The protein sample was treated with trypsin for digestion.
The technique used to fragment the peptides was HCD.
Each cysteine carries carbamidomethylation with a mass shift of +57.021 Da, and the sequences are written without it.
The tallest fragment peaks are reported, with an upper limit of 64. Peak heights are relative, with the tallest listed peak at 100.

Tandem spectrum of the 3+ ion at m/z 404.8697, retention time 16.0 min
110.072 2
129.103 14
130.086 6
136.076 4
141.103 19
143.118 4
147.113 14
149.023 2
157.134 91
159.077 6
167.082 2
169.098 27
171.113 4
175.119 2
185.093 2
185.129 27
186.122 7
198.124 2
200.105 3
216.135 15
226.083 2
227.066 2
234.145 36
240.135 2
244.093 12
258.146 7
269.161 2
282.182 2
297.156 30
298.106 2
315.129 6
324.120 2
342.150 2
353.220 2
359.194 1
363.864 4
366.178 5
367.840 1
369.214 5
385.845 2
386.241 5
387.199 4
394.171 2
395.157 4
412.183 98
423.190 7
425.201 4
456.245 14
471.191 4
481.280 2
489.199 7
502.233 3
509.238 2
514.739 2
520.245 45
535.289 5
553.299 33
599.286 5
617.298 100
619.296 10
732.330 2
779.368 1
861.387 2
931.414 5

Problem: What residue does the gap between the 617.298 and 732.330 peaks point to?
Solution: Peak-to-peak difference 115.032; matches aspartate (D), residue mass 115.027.

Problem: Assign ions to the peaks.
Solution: 147.113 y(1); 423.190 y(3); 520.245 y(4); 617.298 y(5); 732.330 y(6); 931.414 y(8); 514.739 y(9)++; 185.129 b(2); 282.182 b(3); 353.220 b(4); 481.280 b(5); 129.103 y(1)-H2O; 130.086 y(1)-NH3; 258.146 y(2)-H2O; 359.194 y(3)-CH4SO; 456.245 y(4)-CH4SO; 502.233 y(4)-H2O; 553.299 y(5)-CH4SO; 599.286 y(5)-H2O; 157.134 a(2); 141.103 internal PA-CO; 169.098 internal PA; 200.105 internal AQ; 244.093 internal QD; 297.156 internal PAQ; 315.129 internal AQD; 342.150 internal PPM(+15.99); 412.183 internal PAQD; 471.191 internal PPM(+15.99)E; 509.238 internal PAQDP

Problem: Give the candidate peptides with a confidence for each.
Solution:
  ALPAQDPPM(+15.99)EK, probability 99%